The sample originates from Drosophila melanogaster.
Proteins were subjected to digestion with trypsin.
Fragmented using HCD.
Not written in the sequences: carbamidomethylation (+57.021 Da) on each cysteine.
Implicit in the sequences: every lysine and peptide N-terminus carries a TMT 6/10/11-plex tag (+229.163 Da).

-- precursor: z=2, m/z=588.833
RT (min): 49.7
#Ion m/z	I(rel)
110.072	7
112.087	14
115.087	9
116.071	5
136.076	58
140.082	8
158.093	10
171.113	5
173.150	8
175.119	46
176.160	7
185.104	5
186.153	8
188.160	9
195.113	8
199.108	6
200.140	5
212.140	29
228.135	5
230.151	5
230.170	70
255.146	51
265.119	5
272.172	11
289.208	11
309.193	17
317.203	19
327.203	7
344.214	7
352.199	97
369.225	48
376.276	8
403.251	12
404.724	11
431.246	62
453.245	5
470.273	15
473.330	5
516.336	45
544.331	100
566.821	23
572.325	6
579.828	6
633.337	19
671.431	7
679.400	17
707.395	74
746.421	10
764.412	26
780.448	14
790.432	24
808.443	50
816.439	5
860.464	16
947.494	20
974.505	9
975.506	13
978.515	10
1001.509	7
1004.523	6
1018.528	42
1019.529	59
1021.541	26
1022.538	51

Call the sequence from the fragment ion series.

Taking the precursor at m/z 588.833 with its charge of 2+, we get a neutral mass of 1175.651 Da.

In the y series, reading runs from the C-terminus and begins at water plus a proton (19.018):
y1 175.119: +156.101 = R
y2 272.172: +97.053 = P
y3 369.225: +97.053 = P
y4 470.273: +101.048 = T
y5 633.337: +163.064 = Y
y6 746.421: +113.084 = L/I
y7 860.464: +114.043 = N
Difference between MH+ and the last y ion: 316.19 = S with the terminal +229.16

b series, read from the N-terminus, beginning at a proton (1.007):
b1 317.203: +316.196 = S with the terminal +229.16
b2 431.246: +114.043 = N
b3 544.331: +113.085 = L/I
b4 707.395: +163.064 = Y
b5 808.443: +101.048 = T
Interval from the last b ion to the full peptide (MH+ less H2O): 350.21 = unidentified residues

Sequence matched: SNIYTPPR (theoretical mass 1175.650 Da). Note that the steps do not separate L from I.

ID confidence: firm
Ion assignments: R-NH3 immonium 112.087, Y immonium 136.076, y1-NH3 158.093, internal TP-CO 171.113, y1 175.119, internal PP 195.113, internal TP 199.108, internal NI-CO 200.140, internal NI 228.135, intact tag 230.170, y2-NH3 255.146, internal YT 265.119, y2 272.172, a1 289.208, b1 317.203, y3-NH3 352.199, y3 369.225, a2 403.251, b2 431.246, y4-NH3 453.245, y4 470.273, a3 516.336, b3 544.331, parent-H2O²⁺ 579.828, y5 633.337, a4 679.400, b4 707.395, y6 746.421, a5 780.448, b5-H2O 790.432, b5 808.443, y7 860.464